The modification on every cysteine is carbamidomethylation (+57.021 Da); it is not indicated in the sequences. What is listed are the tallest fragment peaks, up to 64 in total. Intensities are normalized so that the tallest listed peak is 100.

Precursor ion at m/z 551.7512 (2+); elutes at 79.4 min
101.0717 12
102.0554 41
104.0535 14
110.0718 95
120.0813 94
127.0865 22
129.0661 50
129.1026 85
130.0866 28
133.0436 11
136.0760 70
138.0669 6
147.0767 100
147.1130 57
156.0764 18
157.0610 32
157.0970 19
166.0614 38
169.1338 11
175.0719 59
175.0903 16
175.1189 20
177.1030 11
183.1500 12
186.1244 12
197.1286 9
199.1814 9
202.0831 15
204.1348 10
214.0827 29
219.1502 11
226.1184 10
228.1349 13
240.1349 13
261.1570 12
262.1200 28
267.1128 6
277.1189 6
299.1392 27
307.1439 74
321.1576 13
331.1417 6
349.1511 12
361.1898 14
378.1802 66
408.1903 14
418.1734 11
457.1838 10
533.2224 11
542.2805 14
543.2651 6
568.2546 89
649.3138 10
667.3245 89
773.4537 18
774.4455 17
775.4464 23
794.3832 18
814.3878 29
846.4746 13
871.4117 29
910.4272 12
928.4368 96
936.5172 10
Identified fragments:
- 147.1130: y1 +K
- 307.1439: y2 +C
- 378.1802: y3 +A
- 568.2546: y4 +W[Trp->Kynurenin]
- 667.3245: y5 +V
- 814.3878: y6 +F
- 871.4117: y7 +G
- 928.4368: y8 +G
- 175.0719: b2 +SS
- 129.1026: y1-H2O
- 130.0866: y1-NH3
- 157.0610: b2-H2O
- 214.0827: b3-H2O
- 418.1734: b5-H2O
- 147.0767: a2
- 202.0831: SGG internal
- 262.1200: W[Trp->Kynurenin]A internal
- 349.1511: SGGF internal
- 361.1898: VW[Trp->Kynurenin]A internal
- 120.0813: immonium F
- 133.0436: immonium C(cam)
Candidates:
* SSGGFVW[Trp->Kynurenin]ACK	90%
Chemical formula: C48H71N13O15S; Calculated mass: 1101.4913 Da; Share of listed intensity explained: 57%; Cleavages seen: 8 of 9; Precursor neutral mass: 1101.488 Da; Order not fixed by the main ion series: none

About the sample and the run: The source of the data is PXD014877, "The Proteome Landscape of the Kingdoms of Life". Sample conditions: organism: Gallus gallus; fraction: high-pH fraction 7. Digest: trypsin. Peptides were fragmented with HCD and the spectra were recorded on Q Exactive.